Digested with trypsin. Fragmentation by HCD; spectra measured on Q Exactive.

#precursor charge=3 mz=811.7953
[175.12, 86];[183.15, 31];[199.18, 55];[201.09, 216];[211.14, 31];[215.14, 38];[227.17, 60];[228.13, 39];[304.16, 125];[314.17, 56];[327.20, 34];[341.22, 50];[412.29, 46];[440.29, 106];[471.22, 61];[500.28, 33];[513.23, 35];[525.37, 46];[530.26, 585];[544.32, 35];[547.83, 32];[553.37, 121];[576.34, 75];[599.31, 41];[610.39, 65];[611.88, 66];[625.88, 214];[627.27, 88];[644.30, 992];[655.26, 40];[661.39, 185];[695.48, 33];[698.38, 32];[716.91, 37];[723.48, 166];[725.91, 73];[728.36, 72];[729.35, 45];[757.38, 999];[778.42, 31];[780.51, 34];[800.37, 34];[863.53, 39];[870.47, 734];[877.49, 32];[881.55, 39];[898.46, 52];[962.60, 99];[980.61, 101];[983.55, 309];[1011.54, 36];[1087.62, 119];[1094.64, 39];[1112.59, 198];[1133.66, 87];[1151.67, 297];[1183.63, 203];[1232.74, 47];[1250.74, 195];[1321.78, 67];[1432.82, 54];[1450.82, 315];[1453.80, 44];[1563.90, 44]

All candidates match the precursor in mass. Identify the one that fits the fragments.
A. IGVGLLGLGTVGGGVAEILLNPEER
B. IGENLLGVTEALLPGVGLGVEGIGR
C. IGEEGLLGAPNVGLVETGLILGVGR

IGVGLLGLGTVGGGVAEILLNPEER, option A.

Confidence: 0.99
Explained peaks: y1 175.12, int(LL-28) 199.18, int(AE) 201.09, int(LL) 227.17, int(LN) 228.13, y2 304.16, int(AEI) 314.17, b4 327.20, int(LLN) 341.22, a5 412.29, b5 440.29, y4-17 513.23, a6 525.37, y4 530.26, b6 553.37, b7 610.39, y5-17 627.27, y5 644.30, a8 695.48, b8 723.48, y6 757.38, b10-18 863.53, y7 870.47, b11-18 962.60, b11 980.61, y8 983.55, y9 1112.59, b14-18 1133.66, b14 1151.67, y10 1183.63, b15-18 1232.74, b15 1250.74, b16 1321.78, b17-18 1432.82, b17 1450.82, b18 1563.90